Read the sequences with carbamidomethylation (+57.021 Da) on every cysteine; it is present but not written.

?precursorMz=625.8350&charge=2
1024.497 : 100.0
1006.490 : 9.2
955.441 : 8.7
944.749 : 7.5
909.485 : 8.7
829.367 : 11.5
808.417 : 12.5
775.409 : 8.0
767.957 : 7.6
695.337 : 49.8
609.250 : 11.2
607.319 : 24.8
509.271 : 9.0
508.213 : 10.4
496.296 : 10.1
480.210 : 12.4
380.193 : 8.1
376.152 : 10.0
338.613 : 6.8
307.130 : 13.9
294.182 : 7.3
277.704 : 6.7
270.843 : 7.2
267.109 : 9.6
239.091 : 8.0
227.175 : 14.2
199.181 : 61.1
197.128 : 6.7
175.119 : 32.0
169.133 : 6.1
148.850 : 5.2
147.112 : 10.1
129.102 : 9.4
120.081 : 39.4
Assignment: IIDTLGEGTFGK 99%
PTMs: none | Molecular formula: C56H91N13O19 | Calculated mass: 1249.6554 Da | Error: +0.0 ppm | Explained intensity: 56% | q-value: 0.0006 | Observed mass: 1249.655 Da | Stretches of unproven order: D3-T4, G6-E7, G8-G11
Ions assigned: y10+ 1024.497, a2+ 199.181, y7+ 695.337, Imm-F 120.081, b2+ 227.175, y8+ 808.417, y1+ 147.112, y1-H2O+ 129.102, y10-H2O+ 1006.490, y5+ 509.271

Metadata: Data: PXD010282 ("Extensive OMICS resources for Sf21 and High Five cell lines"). Species listed for the study: Spodoptera frugiperda and Trichoplusia ni. The sample: strain: High Five; material: cells; extract: tryptic peptides, high pH reversed-phase prefractionated; method: MaxQuant Andromeda peak list, HCD FTMS. Digestion was done with trypsin. The software merged each recognised isotope cluster into one peak at charge 1.